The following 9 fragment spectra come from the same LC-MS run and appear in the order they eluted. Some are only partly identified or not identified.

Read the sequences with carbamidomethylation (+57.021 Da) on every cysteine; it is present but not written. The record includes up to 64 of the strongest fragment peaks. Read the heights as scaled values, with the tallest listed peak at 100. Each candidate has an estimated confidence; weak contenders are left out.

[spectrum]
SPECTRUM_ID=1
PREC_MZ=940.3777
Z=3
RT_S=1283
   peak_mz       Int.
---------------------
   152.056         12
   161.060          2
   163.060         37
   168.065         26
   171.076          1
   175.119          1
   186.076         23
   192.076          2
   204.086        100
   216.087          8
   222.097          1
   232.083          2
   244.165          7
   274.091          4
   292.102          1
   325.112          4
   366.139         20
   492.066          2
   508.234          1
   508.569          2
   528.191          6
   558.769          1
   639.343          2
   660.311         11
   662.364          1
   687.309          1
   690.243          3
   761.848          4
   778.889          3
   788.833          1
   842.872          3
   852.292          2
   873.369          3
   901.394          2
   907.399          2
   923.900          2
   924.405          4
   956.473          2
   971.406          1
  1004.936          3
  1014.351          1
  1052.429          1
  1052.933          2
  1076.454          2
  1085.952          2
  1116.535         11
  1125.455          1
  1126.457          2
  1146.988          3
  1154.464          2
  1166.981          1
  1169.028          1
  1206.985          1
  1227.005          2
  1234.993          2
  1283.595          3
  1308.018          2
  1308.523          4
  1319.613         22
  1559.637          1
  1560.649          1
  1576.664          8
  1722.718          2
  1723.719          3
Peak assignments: 244.165 y2 +PK | 687.309 b6 | 873.369 b8 +AD | 168.065 ox HexNAc-2H2O | 186.076 ox HexNAc-H2O | 204.086 ox HexNAc | 366.139 ox HexHexNAc | 508.234 Y2+++ | 528.191 ox Hex2HexNAc | 558.769 Y0++ | 660.311 Y1++ | 761.848 Y2++ | 842.872 Y3++ | 923.900 Y4++ | 1004.936 Y5++ | 1116.535 Y0 | 1319.613 Y1 | 508.569 Y2+++ M+1 | 924.405 Y4++ M+1
What it could be:
  NECGILADPK carrying about 1703 Da of N-glycan of unsettled composition 0.90

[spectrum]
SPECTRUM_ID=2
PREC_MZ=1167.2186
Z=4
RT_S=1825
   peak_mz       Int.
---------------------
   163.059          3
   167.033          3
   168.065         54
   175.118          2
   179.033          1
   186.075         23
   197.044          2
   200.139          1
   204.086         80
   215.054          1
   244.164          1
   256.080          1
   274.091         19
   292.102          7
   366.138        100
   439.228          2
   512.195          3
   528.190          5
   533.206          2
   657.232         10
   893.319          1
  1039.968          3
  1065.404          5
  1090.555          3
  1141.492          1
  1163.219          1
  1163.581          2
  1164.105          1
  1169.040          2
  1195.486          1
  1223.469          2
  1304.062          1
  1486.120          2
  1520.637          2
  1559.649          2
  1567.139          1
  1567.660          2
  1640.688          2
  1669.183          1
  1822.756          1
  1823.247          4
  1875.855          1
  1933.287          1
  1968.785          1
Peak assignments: no ion series assigned
What it could be: no reliable match

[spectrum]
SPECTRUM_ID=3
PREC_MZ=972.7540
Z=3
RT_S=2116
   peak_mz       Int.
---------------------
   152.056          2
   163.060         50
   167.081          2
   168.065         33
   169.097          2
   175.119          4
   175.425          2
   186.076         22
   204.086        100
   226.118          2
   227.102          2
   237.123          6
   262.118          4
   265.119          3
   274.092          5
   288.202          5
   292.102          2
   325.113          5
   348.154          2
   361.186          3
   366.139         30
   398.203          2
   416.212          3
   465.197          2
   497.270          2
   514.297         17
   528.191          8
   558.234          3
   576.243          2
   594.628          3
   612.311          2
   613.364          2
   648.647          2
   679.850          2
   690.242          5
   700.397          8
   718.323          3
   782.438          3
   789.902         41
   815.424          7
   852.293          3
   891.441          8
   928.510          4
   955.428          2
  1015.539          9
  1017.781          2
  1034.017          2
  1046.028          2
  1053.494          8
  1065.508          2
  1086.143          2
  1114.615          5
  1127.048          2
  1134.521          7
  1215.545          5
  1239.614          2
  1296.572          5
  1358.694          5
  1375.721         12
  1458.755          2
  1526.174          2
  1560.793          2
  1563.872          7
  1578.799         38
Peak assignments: 175.119 y1 +R | 288.202 y2 +L | 514.297 y4 +PE | 613.364 y5 +V | 700.397 y6 +S | 815.424 y7 +D | 928.510 y8 +L | 1015.539 y9 +S | 1114.615 y10 +V | 262.118 b2 +FN | 361.186 b3 +V | 497.270 y4-NH3 | 168.065 ox HexNAc-2H2O | 186.076 ox HexNAc-H2O | 204.086 ox HexNAc | 366.139 ox HexHexNAc | 528.191 ox Hex2HexNAc | 594.628 Y2+++ | 648.647 Y3+++ | 789.902 Y1++ | 891.441 Y2++ | 1053.494 Y4++ | 1134.521 Y5++ | 1375.721 Y0 | 1578.799 Y1 | 227.102 internal PE
What it could be:
  FNVSLDSVPELR, glycosylated (about 1541 Da of glycan, composition uncertain) 0.90

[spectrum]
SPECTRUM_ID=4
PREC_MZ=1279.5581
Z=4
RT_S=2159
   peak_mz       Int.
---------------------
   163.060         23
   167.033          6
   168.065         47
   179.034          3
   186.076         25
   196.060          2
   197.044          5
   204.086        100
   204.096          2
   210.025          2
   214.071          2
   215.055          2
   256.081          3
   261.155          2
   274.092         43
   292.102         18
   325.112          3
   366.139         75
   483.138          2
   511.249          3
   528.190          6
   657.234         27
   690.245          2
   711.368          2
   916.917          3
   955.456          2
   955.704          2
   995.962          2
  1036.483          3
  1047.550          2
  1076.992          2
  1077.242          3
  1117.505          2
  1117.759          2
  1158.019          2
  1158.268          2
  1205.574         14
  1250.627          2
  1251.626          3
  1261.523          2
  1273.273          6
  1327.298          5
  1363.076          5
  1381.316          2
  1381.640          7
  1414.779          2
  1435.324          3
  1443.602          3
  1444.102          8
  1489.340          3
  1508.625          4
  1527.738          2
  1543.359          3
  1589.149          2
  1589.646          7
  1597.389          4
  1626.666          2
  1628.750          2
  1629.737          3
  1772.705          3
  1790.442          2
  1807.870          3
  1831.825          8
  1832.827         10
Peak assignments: no ion series assigned
What it could be: unidentified

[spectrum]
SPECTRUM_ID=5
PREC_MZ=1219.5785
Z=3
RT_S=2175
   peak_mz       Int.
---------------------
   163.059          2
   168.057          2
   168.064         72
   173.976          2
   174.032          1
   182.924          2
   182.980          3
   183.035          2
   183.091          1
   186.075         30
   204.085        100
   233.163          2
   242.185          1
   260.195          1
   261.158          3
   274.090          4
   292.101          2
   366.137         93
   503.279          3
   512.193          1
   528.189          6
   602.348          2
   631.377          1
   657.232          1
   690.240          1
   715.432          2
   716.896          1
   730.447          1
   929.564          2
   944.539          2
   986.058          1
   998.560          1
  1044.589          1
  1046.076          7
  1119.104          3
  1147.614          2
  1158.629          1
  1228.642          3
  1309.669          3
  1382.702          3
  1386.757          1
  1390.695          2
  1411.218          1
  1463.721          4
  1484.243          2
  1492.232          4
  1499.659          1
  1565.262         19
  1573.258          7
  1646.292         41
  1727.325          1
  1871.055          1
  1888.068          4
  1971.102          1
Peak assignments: 260.195 y2 +LK | 503.279 y4 +NE | 602.348 y5 +V | 715.432 y6 +L | 929.564 y8 +TL | 1044.589 y9 +D | 1158.629 y10 +N | 261.158 b2 +IF | 631.377 b5 +LKE | 730.447 b6 +V | 242.185 y2-H2O | 233.163 a2 | 168.064 ox HexNAc-2H2O | 186.075 ox HexNAc-H2O | 204.085 ox HexNAc | 366.137 ox HexHexNAc | 512.193 ox HexHexNAcFuc | 528.189 ox Hex2HexNAc | 944.539 Y0++ | 1046.076 Y1++ | 1119.104 Y1+Fuc++ | 1147.614 Y2++ | 1228.642 Y3++ | 1309.669 Y4++ | 1390.695 Y5++ | 1888.068 Y0
What it could be:
  IFLKEVNDTLLVNELK with an N-glycan of about 1769 Da, composition not settled 0.90

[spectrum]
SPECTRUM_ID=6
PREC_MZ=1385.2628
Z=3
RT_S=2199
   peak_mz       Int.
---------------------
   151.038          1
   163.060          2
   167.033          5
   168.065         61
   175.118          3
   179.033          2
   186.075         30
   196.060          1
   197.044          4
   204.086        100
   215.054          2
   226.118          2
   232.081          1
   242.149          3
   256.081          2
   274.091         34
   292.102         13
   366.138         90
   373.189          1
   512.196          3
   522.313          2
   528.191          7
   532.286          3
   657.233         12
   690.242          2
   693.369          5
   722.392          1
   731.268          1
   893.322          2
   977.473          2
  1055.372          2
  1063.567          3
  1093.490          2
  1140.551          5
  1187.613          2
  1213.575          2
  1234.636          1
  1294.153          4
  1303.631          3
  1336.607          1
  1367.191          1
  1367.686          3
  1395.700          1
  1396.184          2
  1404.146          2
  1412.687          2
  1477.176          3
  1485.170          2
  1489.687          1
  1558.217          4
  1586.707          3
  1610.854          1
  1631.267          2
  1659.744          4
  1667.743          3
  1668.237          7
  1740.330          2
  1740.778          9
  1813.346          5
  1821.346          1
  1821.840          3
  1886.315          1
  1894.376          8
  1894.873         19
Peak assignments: 175.118 y1 +R | 242.149 b2 +IQ | 373.189 b3 +M | 977.473 b9 | 1187.613 b11 +PL | 1395.700 b13-NH3 | 168.065 ox HexNAc-2H2O | 186.075 ox HexNAc-H2O | 204.086 ox HexNAc | 366.138 ox HexHexNAc | 512.196 ox HexHexNAcFuc | 528.191 ox Hex2HexNAc | 1140.551 Y1++ | 1213.575 Y1+Fuc++ | 1404.146 Y4++ | 1485.170 Y5++ | 226.118 internal PQ
What it could be:
  IQMLSFAGEPLPQNSSMAR plus an N-glycan near 2077 Da; its composition is open 0.90

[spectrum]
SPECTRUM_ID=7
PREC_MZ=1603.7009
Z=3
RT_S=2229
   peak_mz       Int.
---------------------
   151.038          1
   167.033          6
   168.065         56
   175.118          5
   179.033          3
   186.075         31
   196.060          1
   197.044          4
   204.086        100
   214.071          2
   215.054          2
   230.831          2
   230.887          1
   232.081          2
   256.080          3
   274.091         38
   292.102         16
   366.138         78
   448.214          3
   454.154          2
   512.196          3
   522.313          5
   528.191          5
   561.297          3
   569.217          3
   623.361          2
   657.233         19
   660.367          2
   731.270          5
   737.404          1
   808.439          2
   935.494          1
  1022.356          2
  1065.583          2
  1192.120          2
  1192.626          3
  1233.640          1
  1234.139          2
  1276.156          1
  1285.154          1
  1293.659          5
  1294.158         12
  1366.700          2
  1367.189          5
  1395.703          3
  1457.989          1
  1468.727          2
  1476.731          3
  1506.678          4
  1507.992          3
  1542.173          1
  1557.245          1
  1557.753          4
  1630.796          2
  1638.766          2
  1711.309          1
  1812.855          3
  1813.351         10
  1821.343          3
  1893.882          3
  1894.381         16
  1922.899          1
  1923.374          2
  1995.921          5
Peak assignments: 175.118 y1 +R | 522.313 y4 +PHL | 623.361 y5 +T | 737.404 y6 +N | 808.439 y7 +A | 1065.583 y10 +GSL | 168.065 ox HexNAc-2H2O | 186.075 ox HexNAc-H2O | 204.086 ox HexNAc | 274.091 ox NeuAc-H2O | 292.102 ox NeuAc | 366.138 ox HexHexNAc | 512.196 ox HexHexNAcFuc | 528.191 ox Hex2HexNAc | 657.233 ox HexHexNAcNeuAc | 1192.120 Y0++ | 1293.659 Y1++ | 1557.245 Y4++ | 1192.626 Y0++ M+1 | 1294.158 Y1++ M+1 | 1557.753 Y4++ M+1
What it could be:
  LGLSFNSISAVDN(+2424.87)GSLANTPHLR as its M+1 isotope 0.90

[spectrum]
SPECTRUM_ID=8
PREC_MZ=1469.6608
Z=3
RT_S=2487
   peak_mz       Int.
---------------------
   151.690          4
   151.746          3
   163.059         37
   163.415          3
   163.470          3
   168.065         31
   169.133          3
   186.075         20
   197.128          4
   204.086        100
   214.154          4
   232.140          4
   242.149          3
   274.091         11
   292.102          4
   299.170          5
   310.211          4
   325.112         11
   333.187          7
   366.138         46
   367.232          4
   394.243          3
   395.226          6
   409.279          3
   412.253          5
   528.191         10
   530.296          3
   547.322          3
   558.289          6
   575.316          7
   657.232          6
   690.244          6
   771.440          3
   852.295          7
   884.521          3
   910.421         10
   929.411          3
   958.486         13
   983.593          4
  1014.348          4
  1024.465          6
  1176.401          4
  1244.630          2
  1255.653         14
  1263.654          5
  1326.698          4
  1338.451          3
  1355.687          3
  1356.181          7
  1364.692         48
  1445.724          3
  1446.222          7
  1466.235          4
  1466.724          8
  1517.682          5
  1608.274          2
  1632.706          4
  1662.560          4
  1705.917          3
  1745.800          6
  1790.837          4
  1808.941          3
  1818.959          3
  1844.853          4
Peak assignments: 232.140 y2 +GR | 333.187 y3 +T | 242.149 b2 +QI | 299.170 b3 +G | 412.253 b4 +L | 575.316 b5 +Y | 771.440 b7 +PV | 884.521 b8 +L | 983.593 b9 +V | 1818.959 b17 | 394.243 b4-H2O | 395.226 b4-NH3 | 558.289 b5-NH3 | 214.154 a2 | 547.322 a5 | 168.065 ox HexNAc-2H2O | 186.075 ox HexNAc-H2O | 204.086 ox HexNAc | 274.091 ox NeuAc-H2O | 292.102 ox NeuAc | 366.138 ox HexHexNAc | 528.191 ox Hex2HexNAc | 657.232 ox HexHexNAcNeuAc | 1364.692 Y1++ | 1466.235 Y2++ | 169.133 internal PV-CO | 197.128 internal PV | 310.211 internal PVL | 409.279 internal PVLV
What it could be:
  QIGLYPVLVIDSSGYVNPNYTGR plus an N-glycan near 1882 Da; its composition is open 0.90

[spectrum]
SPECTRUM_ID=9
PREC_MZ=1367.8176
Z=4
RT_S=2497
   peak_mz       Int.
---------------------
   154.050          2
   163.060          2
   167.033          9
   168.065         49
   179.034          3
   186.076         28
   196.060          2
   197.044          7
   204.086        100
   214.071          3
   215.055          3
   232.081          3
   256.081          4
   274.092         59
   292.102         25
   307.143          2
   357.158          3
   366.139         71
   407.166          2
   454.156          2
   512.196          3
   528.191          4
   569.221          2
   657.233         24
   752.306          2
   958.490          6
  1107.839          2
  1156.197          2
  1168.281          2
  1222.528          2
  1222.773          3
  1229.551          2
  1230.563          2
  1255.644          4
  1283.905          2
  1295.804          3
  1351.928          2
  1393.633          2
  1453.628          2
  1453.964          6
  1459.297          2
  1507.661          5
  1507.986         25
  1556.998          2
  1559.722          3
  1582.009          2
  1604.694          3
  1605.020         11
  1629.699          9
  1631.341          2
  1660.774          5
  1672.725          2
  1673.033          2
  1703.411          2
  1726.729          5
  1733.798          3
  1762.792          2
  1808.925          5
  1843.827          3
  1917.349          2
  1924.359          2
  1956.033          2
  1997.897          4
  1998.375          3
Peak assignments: no ion series assigned
What it could be: no reliable match

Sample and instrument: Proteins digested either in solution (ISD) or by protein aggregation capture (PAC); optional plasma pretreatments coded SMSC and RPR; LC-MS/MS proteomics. The protease used was trypsin. Fragmentation mode: HCD.